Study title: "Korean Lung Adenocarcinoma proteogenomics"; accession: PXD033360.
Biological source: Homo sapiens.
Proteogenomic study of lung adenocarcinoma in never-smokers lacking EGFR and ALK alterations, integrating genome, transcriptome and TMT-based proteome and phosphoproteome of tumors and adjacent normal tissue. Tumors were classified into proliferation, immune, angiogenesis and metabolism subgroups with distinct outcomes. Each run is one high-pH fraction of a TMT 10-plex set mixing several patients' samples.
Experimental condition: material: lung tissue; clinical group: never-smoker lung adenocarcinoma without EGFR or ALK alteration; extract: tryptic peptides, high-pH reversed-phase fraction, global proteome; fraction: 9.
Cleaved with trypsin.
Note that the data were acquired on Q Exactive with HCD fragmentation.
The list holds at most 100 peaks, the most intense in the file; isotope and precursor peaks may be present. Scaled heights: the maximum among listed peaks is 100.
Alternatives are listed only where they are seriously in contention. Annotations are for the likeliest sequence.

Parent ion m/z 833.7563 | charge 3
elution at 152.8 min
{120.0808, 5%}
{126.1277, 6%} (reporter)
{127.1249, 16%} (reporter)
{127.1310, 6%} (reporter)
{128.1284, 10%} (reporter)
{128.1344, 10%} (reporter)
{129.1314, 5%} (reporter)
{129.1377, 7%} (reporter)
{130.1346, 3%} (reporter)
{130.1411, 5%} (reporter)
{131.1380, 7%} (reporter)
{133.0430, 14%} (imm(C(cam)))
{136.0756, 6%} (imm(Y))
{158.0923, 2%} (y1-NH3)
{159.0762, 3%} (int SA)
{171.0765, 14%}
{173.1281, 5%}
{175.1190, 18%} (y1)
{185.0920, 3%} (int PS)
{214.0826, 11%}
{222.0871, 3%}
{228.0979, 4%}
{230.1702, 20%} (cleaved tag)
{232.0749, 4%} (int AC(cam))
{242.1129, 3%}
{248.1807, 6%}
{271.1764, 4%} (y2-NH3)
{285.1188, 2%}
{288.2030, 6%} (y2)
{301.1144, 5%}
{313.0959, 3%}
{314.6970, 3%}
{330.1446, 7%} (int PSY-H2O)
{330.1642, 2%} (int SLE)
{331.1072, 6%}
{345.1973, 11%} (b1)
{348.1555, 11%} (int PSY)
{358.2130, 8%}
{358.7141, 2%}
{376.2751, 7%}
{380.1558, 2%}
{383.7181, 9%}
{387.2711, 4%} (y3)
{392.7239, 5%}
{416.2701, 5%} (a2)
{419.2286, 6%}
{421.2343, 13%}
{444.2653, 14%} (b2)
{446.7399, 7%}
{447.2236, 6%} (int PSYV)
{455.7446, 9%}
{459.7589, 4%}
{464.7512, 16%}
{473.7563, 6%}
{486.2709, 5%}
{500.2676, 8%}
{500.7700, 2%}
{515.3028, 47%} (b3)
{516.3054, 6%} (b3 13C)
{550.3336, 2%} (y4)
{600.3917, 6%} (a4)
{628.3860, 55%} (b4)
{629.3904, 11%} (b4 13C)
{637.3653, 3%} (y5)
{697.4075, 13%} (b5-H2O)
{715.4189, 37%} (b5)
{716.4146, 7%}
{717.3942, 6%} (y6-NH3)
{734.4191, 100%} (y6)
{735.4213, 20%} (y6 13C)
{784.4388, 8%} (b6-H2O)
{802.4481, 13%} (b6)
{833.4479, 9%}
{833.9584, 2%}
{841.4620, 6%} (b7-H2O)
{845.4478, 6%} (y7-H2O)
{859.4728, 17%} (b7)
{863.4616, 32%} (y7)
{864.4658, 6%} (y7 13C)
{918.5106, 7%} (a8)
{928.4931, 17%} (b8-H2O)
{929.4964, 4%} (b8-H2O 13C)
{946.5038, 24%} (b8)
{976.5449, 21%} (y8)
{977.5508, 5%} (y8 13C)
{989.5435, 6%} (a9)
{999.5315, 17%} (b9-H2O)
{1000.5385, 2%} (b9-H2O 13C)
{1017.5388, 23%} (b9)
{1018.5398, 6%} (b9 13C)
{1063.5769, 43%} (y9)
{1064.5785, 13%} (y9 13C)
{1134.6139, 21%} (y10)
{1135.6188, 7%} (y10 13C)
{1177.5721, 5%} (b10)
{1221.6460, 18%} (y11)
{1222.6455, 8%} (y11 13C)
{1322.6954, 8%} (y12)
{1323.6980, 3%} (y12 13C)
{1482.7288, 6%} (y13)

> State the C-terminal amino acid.
Arginine, symbol R.

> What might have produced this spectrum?
(tmt)-DVALSSGSAC(cam)TSASLEPSYVLR (99%)